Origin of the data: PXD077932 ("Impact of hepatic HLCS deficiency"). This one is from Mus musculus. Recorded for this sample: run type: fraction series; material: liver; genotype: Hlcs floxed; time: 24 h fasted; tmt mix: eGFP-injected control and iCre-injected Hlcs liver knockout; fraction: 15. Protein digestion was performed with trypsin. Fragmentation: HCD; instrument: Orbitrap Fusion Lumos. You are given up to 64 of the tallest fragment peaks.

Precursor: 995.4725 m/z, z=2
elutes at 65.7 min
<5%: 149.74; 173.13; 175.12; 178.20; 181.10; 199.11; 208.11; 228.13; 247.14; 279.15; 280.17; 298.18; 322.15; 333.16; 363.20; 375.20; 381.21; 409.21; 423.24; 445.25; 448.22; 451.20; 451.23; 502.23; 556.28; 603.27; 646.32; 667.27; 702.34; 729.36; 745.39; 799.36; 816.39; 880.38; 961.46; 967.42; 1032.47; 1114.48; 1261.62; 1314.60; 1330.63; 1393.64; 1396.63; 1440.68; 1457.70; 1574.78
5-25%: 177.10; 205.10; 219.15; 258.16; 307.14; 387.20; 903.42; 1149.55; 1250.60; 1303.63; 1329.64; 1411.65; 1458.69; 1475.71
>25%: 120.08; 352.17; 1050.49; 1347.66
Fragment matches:
- 175.12: y1
- 322.15: y2
- 451.20: y3
- 667.27: y5
- 880.38: y7
- 967.42: y8
- 1114.48: y9
- 1314.60: y11
- 1411.65: y12
- 205.10: b2
- 352.17: b3
- 451.23: b4
- 258.16: y2-CH4SO
- 387.20: y3-CH4SO
- 502.23: y4-CH4SO
- 603.27: y5-CH4SO
- 702.34: y6-CH4SO
- 816.39: y7-CH4SO
- 903.42: y8-CH4SO
- 1050.49: y9-CH4SO
- 1149.55: y10-CH4SO
- 1250.60: y11-CH4SO
- 1347.66: y12-CH4SO
- 1393.64: y12-H2O
- 1475.71: y13-CH4SO
- 1574.78: y14-CH4SO
- 177.10: a2
- 423.24: a4
- 280.17: internal PTV-H2O
- 298.18: internal PTV
- 375.20: internal FVQ
- 445.25: internal PTVF
- 448.22: internal VFSN
- 646.32: internal PTVFSN
- 120.08: immonium F
Candidate: GFFVQPTVFSNVTDEM[+15.9949]R
Confidence: 99%
Modified residues: oxidation on M16; Elemental formula: C89H132N22O28S; Share of listed intensity explained: 77%; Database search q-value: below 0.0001; Measured neutral mass: 1988.930 Da